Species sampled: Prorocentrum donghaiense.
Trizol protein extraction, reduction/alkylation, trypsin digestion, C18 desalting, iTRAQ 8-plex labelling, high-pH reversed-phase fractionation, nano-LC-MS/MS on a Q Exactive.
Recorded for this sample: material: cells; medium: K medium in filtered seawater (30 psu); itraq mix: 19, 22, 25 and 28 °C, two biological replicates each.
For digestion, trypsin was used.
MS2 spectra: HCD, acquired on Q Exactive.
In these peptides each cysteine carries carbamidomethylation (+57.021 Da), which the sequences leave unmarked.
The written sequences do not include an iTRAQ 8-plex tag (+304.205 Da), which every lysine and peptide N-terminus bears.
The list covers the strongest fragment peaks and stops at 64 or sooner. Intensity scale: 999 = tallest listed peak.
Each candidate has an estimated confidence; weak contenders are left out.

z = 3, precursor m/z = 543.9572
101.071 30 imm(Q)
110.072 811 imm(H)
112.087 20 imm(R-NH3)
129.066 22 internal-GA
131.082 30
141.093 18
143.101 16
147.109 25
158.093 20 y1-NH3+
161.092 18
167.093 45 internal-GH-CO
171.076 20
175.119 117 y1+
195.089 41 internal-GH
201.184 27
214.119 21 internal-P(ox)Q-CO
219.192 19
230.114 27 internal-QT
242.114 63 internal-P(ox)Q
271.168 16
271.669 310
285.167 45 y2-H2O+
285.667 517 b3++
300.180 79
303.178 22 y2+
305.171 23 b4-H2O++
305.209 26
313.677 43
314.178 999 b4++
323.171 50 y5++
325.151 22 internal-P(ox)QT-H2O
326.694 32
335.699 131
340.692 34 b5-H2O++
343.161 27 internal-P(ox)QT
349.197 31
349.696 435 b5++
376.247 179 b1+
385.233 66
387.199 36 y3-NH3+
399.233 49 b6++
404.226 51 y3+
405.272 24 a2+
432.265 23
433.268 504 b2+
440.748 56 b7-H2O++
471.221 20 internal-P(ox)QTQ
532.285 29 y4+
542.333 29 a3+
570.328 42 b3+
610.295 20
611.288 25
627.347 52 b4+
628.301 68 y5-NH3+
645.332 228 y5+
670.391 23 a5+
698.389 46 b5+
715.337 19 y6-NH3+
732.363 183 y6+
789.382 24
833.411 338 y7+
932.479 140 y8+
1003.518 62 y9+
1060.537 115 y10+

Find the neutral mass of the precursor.
Neutral mass = 3 × (m/z − 1.00728) = 1628.850 Da.

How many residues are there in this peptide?
13 residues.

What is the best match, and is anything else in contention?
AGHGAVTSP(ox)QTQR
Reliability: 0.90

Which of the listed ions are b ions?
b1, b2, b3, b4, b5 and b6.

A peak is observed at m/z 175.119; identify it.
Ion y1+ is the peak at m/z 175.119: the last residue (R), charge 1+.

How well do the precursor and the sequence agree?
We calculate m/z 543.9585, so the error is -2.4 ppm.

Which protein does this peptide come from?
ribulose-bisphosphate carboxylase (rbcL, U3NHZ5), residues 333 to 345 (other genes whose proteins hold it: 25).